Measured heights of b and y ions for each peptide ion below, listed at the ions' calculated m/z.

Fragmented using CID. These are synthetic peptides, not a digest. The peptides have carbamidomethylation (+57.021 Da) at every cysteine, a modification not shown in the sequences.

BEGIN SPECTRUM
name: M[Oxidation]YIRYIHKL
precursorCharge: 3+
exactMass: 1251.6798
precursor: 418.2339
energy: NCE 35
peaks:
{311.1060, 20}[b2] {372.1809, 30}[b5(2+)]
{397.2558, 999}[y3] {471.7978, 120}[y7(2+)]
{497.2524, 10}[b7(2+)] {553.3295, 70}[y8(2+)]
{561.2999, 40}[b8(2+)]
END SPECTRUM

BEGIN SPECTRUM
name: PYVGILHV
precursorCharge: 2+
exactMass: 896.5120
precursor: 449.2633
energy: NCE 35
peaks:
{255.1452, 120}[y2] {261.1234, 579}[b2]
{360.1918, 210}[b3] {368.2292, 120}[y3]
{390.7238, 549}[b7(2+)] {417.2133, 40}[b4]
{481.3133, 30}[y4] {530.2973, 80}[b5]
{538.3348, 539}[y5] {637.4032, 999}[y6]
{643.3813, 140}[b6] {780.4403, 20}[b7]
{800.4665, 150}[y7]
END SPECTRUM

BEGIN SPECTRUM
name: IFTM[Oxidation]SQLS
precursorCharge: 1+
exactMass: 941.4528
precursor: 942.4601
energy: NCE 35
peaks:
{434.2245, 10}[y4] {509.2428, 30}[b4]
{581.2599, 30}[y5] {596.2748, 30}[b5]
{682.3076, 140}[y6] {724.3334, 360}[b6]
{837.4175, 999}[b7]
END SPECTRUM

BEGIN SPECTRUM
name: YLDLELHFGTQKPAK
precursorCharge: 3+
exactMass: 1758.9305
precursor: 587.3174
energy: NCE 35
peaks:
{277.1547, 80}[b2] {392.1816, 40}[b3]
{505.2657, 10}[b4] {507.2800, 30}[y9(2+)]
{516.2635, 20}[b8(2+)] {544.7742, 20}[b9(2+)]
{563.8220, 70}[y10(2+)] {571.3562, 20}[y5]
{628.3433, 60}[y11(2+)] {684.8853, 110}[y12(2+)]
{723.3748, 10}[b12(2+)] {729.4254, 10}[y7]
{742.3988, 999}[y13(2+)] {798.9409, 120}[y14(2+)]
{807.4197, 10}[b14(2+)]
END SPECTRUM

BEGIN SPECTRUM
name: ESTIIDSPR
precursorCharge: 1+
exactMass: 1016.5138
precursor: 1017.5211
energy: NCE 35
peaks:
{359.2037, 999}[y3] {431.2137, 20}[b4]
{474.2307, 20}[y4] {587.3148, 40}[y5]
{659.3246, 20}[b6] {700.3988, 30}[y6]
{746.3567, 20}[b7] {801.4465, 50}[y7]
{888.4785, 539}[y8]
END SPECTRUM

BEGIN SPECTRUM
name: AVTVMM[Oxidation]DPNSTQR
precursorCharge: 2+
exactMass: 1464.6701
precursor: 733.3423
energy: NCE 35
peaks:
{272.1605, 60}[b3] {303.1775, 80}[y2]
{371.2289, 80}[b4] {404.2252, 140}[y3]
{409.1936, 20}[y7(2+)] {482.7113, 30}[y8(2+)]
{491.2572, 130}[y4] {502.2694, 80}[b5]
{548.2315, 370}[y9(2+)] {597.7657, 320}[y10(2+)]
{605.3002, 70}[y5] {648.2896, 999}[y11(2+)]
{649.3048, 230}[b6] {697.8238, 50}[y12(2+)]
{702.3529, 939}[y6] {764.3317, 300}[b7]
{817.3799, 689}[y7] {861.3845, 10}[b8]
{964.4153, 679}[y8] {975.4274, 90}[b9]
{1062.4595, 100}[b10] {1095.4558, 829}[y9]
{1163.5071, 70}[b11] {1194.5242, 130}[y10]
{1291.5657, 70}[b12] {1295.5719, 70}[y11]
END SPECTRUM

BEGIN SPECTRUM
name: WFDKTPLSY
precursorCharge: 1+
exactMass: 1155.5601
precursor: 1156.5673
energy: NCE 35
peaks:
{334.1550, 10}[b2] {449.1819, 70}[b3]
{479.2500, 70}[y4] {577.2769, 280}[b4]
{580.2977, 80}[y5] {678.3246, 999}[b5]
{708.3926, 70}[y6] {775.3774, 10}[b6]
{823.4196, 90}[y7] {888.4614, 170}[b7]
{970.4880, 10}[y8] {975.4935, 320}[b8]
END SPECTRUM

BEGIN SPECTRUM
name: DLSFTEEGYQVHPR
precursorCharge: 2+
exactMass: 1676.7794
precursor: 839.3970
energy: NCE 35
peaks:
{272.1717, 599}[y2] {316.1503, 40}[b3]
{409.2306, 749}[y3] {463.2187, 10}[b4]
{508.2990, 290}[y4] {557.7675, 20}[y9(2+)]
{564.2664, 50}[b5] {608.2913, 130}[y10(2+)]
{636.3576, 490}[y5] {681.8255, 290}[y11(2+)]
{693.3090, 60}[b6] {725.3415, 490}[y12(2+)]
{781.8835, 519}[y13(2+)] {799.4210, 270}[y6]
{822.3516, 130}[b7] {856.4424, 999}[y7]
{879.3730, 50}[b8] {985.4850, 679}[y8]
{1042.4364, 130}[b9] {1114.5276, 529}[y9]
{1170.4950, 80}[b10] {1215.5753, 529}[y10]
{1269.5634, 330}[b11] {1362.6437, 80}[y11]
{1406.6223, 989}[b12] {1449.6757, 70}[y12]
{1503.6750, 30}[b13]
END SPECTRUM

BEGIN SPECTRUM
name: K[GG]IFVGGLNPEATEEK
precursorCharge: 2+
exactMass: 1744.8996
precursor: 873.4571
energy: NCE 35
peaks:
{276.1554, 20}[y2] {356.2292, 130}[b2]
{405.1980, 20}[y3] {503.2976, 240}[b3]
{506.2457, 90}[y4] {577.2828, 90}[y5]
{585.3193, 20}[b10(2+)] {602.3660, 390}[b4]
{622.3119, 10}[y12(2+)] {659.3875, 100}[b5]
{671.3617, 20}[b12(2+)] {695.8461, 10}[y13(2+)]
{706.3254, 20}[y6] {716.4090, 60}[b6]
{735.8830, 10}[b13(2+)] {752.3881, 10}[y14(2+)]
{800.4043, 40}[b14(2+)] {803.3781, 420}[y7]
{829.4930, 210}[b7] {917.4211, 250}[y8]
{943.5359, 290}[b8] {1030.5051, 60}[y9]
{1040.5887, 20}[b9] {1087.5266, 210}[y10]
{1144.5481, 999}[y11] {1169.6313, 60}[b10]
{1240.6685, 100}[b11] {1243.6165, 430}[y12]
{1341.7162, 50}[b12] {1390.6849, 779}[y13]
{1470.7587, 70}[b13] {1503.7689, 20}[y14]
{1599.8013, 30}[b14]
END SPECTRUM

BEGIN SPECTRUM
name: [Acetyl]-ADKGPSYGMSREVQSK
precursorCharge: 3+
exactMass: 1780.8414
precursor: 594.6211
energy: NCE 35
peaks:
{234.1448, 30}[y2] {357.1768, 10}[b3]
{414.1983, 30}[b4] {461.2718, 30}[y4]
{511.2511, 20}[b5] {518.7239, 210}[b10(2+)]
{636.3061, 20}[y11(2+)] {661.2957, 40}[b12(2+)]
{684.8325, 420}[y12(2+)] {710.8299, 20}[b13(2+)]
{713.3432, 999}[y13(2+)] {774.8592, 40}[b14(2+)]
{777.3907, 70}[y14(2+)] {818.3679, 40}[b8]
{833.4476, 20}[y7] {834.9041, 50}[y15(2+)]
{1021.5095, 10}[y9] {1192.5415, 30}[b11]
END SPECTRUM